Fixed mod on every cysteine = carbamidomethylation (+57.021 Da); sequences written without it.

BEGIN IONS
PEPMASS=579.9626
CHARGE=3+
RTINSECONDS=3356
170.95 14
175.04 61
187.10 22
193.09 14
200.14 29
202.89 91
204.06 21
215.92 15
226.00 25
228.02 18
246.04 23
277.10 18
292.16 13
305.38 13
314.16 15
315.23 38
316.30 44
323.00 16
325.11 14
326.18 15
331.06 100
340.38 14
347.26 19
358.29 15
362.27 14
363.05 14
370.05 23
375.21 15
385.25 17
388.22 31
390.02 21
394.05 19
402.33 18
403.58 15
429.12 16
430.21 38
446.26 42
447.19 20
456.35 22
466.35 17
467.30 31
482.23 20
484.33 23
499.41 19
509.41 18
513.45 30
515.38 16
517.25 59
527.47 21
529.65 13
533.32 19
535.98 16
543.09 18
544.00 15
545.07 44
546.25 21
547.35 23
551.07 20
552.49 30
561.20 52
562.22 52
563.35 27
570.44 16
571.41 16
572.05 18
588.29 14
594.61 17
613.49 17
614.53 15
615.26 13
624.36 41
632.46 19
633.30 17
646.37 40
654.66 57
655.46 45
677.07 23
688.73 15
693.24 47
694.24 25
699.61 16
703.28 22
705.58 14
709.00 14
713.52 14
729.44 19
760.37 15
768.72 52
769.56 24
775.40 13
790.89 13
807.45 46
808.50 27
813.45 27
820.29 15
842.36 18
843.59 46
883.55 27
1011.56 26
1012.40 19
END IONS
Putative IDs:
1. MAQVSAETINPAHPGSK	99%
Mods: none | Molecular formula: C73H120N22O25S | Calculated monoisotopic mass: 1736.8516 Da | Error: +8.3 ppm | Intensity explained: 24% | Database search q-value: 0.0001 | Protein match: Protease 3 (ptrA, Q8X6M8) | Species: Escherichia coli
Ion assignments: 331.06 [b3]; 175.04 [a2]; 517.25 [b5]; 654.66 [y13++]; 768.72 [y15++]; 693.24 [y7]; 807.45 [y8]; 430.21 [b4]; 388.22 [y4]; 808.50 [y8 M+1]; 694.24 [y7 M+1]; 572.05 [b11++]; 466.35 [b9++]; 314.16 [b3-NH3]; 588.29 [b6]

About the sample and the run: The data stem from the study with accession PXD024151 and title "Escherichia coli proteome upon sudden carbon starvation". In terms of species, the sample is from Escherichia coli. The sample: material: cells. Protease: trypsin. Precursors were fragmented using CID; instrument: LTQ Orbitrap Elite. Fragment m/z values are accurate only to about 0.5.